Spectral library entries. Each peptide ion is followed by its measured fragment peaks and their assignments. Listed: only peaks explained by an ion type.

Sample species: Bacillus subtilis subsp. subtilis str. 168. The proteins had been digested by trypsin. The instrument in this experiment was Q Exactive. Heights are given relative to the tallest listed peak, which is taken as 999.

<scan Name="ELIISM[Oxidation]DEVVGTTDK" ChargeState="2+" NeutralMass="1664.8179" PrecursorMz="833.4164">
<m_z>129.102 147.113 199.181 215.139 225.122 227.175 243.134 338.209 356.219 363.190 521.254 620.322 719.389 963.464 1133.529 1197.530 1202.579 1246.608 1310.613</m_z>
<rel>57 69 98 228 60 43 563 55 213 39 153 52 29 28 79 190 999 41 72</rel>
<ion>"y1-H2O" "y1" "internal LI-CO" "a2" "b2-H2O" "internal LI" "b2" "b3-H2O" "b3" "y3" "y5" "y6" "y7" "y9" "y11-CH4SO" "y11" "b11" "y12-CH4SO" "y12"</ion>
</scan>
Certainty: very strong